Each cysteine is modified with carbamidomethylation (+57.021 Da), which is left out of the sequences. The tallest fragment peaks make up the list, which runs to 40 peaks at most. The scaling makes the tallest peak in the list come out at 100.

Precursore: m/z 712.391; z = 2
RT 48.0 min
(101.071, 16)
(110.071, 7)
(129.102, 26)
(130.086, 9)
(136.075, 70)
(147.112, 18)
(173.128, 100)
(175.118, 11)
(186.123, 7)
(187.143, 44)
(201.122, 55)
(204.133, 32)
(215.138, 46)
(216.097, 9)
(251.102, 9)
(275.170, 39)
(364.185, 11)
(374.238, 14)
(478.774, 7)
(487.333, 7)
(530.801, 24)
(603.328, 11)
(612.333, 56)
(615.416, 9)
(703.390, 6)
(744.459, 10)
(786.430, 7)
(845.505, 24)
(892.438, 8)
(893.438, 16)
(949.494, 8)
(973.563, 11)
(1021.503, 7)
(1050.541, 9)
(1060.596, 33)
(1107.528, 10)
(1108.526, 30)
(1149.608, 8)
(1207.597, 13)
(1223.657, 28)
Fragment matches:
| m/z | ion |
|---|---|
| 173.13 | a2 |
| 136.08 | imm(Y) |
| 612.33 | y11++ |
| 201.12 | b2 |
| 275.17 | y3 |
| 1060.60 | y10 |
| 204.13 | y2 |
| 1223.66 | y11 |
| 129.10 | y1-H2O |
| 530.80 | y10++ |
| 845.51 | y8 |
| 147.11 | y1 |
| 101.07 | imm(Q) |
| 374.24 | y4 |
| 364.19 | b3 |
| 973.56 | y9 |
| 603.33 | y11-H2O++ |
| 744.46 | y7 |
| 615.42 | y6 |
| 1050.54 | b9 |
| 216.10 | internal-SQ |
| 251.10 | internal-YS |
| 130.09 | y1-NH3 |
| 1149.61 | b10 |
| 186.12 | y2-H2O |
| 478.77 | y9-NH3++ |
| 703.39 | precursor-H2O++ |
Interpretation: SIYSQTEKLVAGK [99%]
Mods: none
Molecular formula: C63H106N16O21
Explained intensity: 75%
Protein match: Semenogelin-1 (SEMG1, P04279)
Position in protein: 373-385
Protein's organism: Homo sapiens
Precursor neutral mass: 1422.767 Da

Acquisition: The sample was sourced from Homo sapiens. Ejaculated human spermatozoa proteins fractionated and trypsin-digested; shotgun LC-MS/MS on Q Exactive instruments, with targeted LC-SRM and immunohistochemistry validation. Sample conditions: material: ejaculated spermatozoa. Digest: trypsin. Fragmentation: HCD.